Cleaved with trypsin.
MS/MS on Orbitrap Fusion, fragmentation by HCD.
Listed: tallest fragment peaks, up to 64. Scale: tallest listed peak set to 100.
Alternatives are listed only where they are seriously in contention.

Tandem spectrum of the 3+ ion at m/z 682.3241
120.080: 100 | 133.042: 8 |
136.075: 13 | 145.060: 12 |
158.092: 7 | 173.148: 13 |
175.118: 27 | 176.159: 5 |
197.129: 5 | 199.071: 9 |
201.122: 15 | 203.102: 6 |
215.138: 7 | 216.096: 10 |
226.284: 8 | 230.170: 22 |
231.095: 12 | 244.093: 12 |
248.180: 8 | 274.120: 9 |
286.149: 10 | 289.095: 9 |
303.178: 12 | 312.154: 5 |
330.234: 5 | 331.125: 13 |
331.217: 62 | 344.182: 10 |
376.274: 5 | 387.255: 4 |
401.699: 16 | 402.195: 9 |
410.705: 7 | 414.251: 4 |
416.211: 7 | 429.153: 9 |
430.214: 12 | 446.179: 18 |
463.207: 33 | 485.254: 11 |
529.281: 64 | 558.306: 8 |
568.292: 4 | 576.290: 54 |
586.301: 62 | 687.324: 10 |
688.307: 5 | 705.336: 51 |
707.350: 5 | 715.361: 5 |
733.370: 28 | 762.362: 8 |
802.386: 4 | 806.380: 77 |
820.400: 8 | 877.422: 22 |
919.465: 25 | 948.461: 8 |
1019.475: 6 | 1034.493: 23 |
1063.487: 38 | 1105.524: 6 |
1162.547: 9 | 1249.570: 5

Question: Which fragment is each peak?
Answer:
- 120.08: Imm-F
- 133.04: Imm-C(cam)
- 145.06: SG internal
- 158.09: y1-17
- 175.12: y1
- 197.13: LT-18 internal
- 203.10: TE-28 internal
- 215.14: LT internal
- 216.10: TN internal
- 230.17: intact tag
- 231.10: TE internal
- 244.09: GAD internal
- 274.12: IC(+57.02) internal
- 286.15: y2-17
- 289.10: C(+57.02)Q internal
- 303.18: y2
- 331.13: SGAD internal
- 344.18: LTE internal
- 414.25: b2-64
- 446.18: y3-17
- 463.21: y3
- 576.29: y4
- 687.32: y5-18
- 688.31: y5-17
- 705.34: y5
- 806.38: y6
- 919.47: y7
- 1034.49: y8
- 1105.52: y9
- 1162.55: y10
- 1249.57: y11

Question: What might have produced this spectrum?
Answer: (+229.16)-M(+15.99)TNGFSGADLTEIC(+57.02)QR
Estimated confidence: 0.99
Other possibilities: nothing close

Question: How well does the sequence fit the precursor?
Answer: The calculated m/z equals 682.3258; accordingly, the error equals -2.5 ppm.

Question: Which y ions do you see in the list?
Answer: y1, y2, y3, y4, y5, y6, y7, y8, y9, y10 and y11.